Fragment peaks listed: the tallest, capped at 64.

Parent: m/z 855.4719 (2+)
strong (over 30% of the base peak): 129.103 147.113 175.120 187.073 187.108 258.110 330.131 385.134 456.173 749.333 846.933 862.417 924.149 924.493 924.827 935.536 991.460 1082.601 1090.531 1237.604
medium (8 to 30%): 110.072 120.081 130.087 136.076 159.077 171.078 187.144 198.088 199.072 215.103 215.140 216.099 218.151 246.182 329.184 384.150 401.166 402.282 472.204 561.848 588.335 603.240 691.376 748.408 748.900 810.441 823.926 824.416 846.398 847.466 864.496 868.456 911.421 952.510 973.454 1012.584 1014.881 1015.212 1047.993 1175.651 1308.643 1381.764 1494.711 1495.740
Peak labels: 175.120 = y1 +R | 402.282 = y3 +KV | 864.496 = y7 | 935.536 = y8 +A | 1082.601 = y9 +F | 1381.764 = y11 +NK(cam) | 748.408 = y12^2 +N | 215.140 = b2 +TL | 329.184 = b3 +N | 847.466 = y7-NH3 | 187.144 = a2 | 120.081 = imm. F
Leading candidate: TLNNK(cam)FASFIDKVR (70%)

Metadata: The sample analysed here came from Homo sapiens. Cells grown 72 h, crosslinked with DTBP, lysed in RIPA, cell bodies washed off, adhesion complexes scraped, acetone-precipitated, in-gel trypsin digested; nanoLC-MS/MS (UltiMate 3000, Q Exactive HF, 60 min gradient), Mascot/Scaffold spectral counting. Conditions of this sample: material: integrin adhesion complexes from keratinocytes; time: 72 h culture; extract: DTBP-crosslinked integrin adhesion complex isolation, in-gel trypsin digestion. For digestion, trypsin was used. MS/MS acquired on Q Exactive HF.